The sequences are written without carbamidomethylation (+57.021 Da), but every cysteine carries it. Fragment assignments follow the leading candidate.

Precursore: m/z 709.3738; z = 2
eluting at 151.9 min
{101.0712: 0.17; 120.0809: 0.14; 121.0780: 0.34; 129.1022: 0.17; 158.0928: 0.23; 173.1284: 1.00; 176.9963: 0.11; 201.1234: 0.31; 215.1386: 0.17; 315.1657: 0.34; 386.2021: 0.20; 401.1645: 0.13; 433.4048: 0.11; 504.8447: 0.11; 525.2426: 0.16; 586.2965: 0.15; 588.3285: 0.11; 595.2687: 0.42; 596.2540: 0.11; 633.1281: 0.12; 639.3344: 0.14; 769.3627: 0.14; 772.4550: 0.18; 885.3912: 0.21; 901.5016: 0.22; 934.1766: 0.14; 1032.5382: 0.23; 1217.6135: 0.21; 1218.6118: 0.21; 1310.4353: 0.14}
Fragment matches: y5 = 588.3285; y7 +LA = 772.4550; y8 +E = 901.5016; y9 +M = 1032.5382; y11 +NA = 1217.6135; b2 +TV = 201.1234; b3 +N = 315.1657; b4 +A = 386.2021; y1-H2O = 129.1022; a2 = 173.1284; imm Q = 101.0712; y11 13C = 1218.6118
ID: TVNAMELAQEALK
Probability: 99%
Molecular formula: C60H104N16O21S; Theoretical neutral mass: 1416.7283 Da; Precursor error: +3.4 ppm; Intensity explained: 52%; Cleavages seen: 6 of 12; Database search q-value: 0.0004; Neutral mass: 1416.733 Da; Order taken from the database: T1-V2, L7-A8, Q9-K13

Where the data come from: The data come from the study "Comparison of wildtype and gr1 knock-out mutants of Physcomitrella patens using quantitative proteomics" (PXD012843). Taxonomy: Physcomitrium patens. Sample conditions: material: protonema; treatment: low light; mixed genotypes: wild type background (plastid roGFP2 sensor line) and gr1 knockout. Protease: trypsin. Acquisition details: instrument Q Exactive, fragmentation HCD.